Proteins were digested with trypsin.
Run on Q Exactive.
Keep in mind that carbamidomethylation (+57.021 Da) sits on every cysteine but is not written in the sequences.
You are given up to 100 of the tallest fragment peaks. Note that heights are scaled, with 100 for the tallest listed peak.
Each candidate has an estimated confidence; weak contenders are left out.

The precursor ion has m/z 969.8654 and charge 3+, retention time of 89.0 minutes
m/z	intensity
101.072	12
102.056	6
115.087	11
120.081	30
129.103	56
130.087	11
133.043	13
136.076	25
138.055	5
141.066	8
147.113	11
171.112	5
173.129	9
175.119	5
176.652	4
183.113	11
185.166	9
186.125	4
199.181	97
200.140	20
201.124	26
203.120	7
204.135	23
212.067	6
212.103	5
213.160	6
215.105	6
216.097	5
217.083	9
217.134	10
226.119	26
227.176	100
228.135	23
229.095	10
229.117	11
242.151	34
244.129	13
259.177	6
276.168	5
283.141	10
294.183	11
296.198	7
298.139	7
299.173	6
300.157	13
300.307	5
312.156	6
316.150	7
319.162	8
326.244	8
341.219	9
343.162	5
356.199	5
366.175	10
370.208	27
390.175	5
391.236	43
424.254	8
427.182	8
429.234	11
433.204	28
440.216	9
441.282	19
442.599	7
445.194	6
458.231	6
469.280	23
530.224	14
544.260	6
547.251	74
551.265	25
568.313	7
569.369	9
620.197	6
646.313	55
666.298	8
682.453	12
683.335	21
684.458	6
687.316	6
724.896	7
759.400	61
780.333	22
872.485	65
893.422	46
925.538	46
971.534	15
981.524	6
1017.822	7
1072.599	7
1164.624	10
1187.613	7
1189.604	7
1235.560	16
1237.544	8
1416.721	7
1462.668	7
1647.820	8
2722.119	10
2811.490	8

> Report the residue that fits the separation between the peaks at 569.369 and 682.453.
A difference of 113.084 is observed; it matches leucine or isoleucine (L/I), residue mass 113.084.

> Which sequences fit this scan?
1. ILVDKINEPQGTAIDIDTVLLVNNDGK - 0.99

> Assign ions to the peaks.
101.072 Q immonium, 102.056 E immonium, 129.103 y1-H2O, 130.087 y1-NH3, 147.113 y1, 173.129 int TV-CO, 183.113 int TV-H2O, 185.166 int LV-CO, 186.125 y2-H2O, 199.181 a2, 200.140 int IN-CO, 201.124 int TV, 204.135 y2, 213.160 int LV, 215.105 int VD, 217.083 int DT, 226.119 int PQ, 227.176 b2, 228.135 int IN, 229.095 int NN, 229.117 int ID, 244.129 int DK, 283.141 int PQG, 298.139 int DTV-H2O, 300.157 int AID, 316.150 int DTV, 319.162 y3, 326.244 b3, 429.234 int IDTV, 433.204 y4, 445.194 int DIDT, 530.224 y5-NH3, 547.251 y5, 568.313 int PQGTAI, 569.369 b5, 646.313 y6, 682.453 b6, 759.400 y7, 872.485 y8, 925.538 b8, 1072.599 y10, 1187.613 y11

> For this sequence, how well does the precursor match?
The expected m/z is 969.8606, making the error +4.9 ppm.